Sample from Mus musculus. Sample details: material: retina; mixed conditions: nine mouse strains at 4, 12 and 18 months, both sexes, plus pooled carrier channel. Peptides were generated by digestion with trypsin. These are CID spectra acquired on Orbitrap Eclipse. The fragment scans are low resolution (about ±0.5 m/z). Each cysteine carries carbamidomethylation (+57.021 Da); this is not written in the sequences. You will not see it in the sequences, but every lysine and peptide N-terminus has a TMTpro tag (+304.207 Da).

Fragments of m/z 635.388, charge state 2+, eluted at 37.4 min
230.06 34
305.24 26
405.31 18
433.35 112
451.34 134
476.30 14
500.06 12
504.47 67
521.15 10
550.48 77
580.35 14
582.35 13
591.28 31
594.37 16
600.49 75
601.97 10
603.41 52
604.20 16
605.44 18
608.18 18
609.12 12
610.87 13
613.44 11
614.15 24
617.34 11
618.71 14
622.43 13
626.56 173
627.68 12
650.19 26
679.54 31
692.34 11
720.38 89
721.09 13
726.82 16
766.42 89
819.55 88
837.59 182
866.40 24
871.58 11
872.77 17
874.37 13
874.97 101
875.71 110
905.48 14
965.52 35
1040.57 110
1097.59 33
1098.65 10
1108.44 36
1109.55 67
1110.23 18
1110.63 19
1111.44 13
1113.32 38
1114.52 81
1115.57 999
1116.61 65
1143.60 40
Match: AGATDVK
Probability correct: 95%
Modifications: only the fixed ones
Molecular formula: C43[13C]14H98N10[15N]4O17
Theoretical neutral mass: 1268.7585 Da
Matched intensity: 30%
Bond coverage: 5 of 6
Organism: Mus musculus
Neutral mass: 1268.761 Da
Specificity: one end was not made by the enzyme
Order not shown by the fragments: A1-G2
Assignments: b2 433.35; y1 451.34; b3 504.47; y2 550.48; b4 605.44; parent-H2O 2+ 626.56; b5 720.38; y4 766.42; b6 819.55; y5 837.59